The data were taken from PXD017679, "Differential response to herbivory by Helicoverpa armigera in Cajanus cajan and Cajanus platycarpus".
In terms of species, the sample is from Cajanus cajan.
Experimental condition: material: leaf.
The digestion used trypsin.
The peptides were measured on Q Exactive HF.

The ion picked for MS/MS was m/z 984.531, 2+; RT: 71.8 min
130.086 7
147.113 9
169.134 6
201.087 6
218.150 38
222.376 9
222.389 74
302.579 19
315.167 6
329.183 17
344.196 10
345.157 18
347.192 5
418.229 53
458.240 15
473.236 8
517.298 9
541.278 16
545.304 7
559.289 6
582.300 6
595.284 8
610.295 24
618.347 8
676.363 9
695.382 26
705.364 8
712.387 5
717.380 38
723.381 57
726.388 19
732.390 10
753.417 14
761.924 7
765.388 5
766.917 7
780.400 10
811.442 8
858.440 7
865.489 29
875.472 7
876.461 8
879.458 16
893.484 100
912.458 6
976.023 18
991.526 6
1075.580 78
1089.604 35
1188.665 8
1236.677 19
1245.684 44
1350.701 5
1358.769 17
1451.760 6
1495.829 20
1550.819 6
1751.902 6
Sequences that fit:
* KGGTEHLGLPVFNTVAEAK (prob. 99%)
Modified residues: none
Formula: C88H142N24O27
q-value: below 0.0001
Protein: Succinate--CoA ligase [ADP-forming] subunit alpha, mitochondrial (KK1_010670, A0A151TWL7)
Residues: 69-87
Measured neutral mass: 1967.047 Da
Order not fixed by the main ion series: K1-T4, P10-V11
Fragment assignments:
147.113  y1
218.150  y2
347.192  y3
418.229  y4
517.298  y5
618.347  y6
732.390  y7
879.458  y8
1075.580  y10
1188.665  y11
1245.684  y12
1358.769  y13
1495.829  y14
344.196  b4
473.236  b5
610.295  b6
723.381  b7
780.400  b8
893.484  b9
1089.604  b11
545.304  b11++
1236.677  b12
1451.760  b14
726.388  b14++
811.442  b16++
130.086  y1-NH3
329.183  y3-H2O
705.364  b7-H2O
875.472  b9-H2O
876.461  b9-NH3
717.380  b14-H2O++
766.917  b15-H2O++
582.300  a6
695.382  a7
865.489  a9
976.023  precursor-NH3++
201.087  AE internal
315.167  NTV internal
458.240  PVFN internal
559.289  PVFNT internal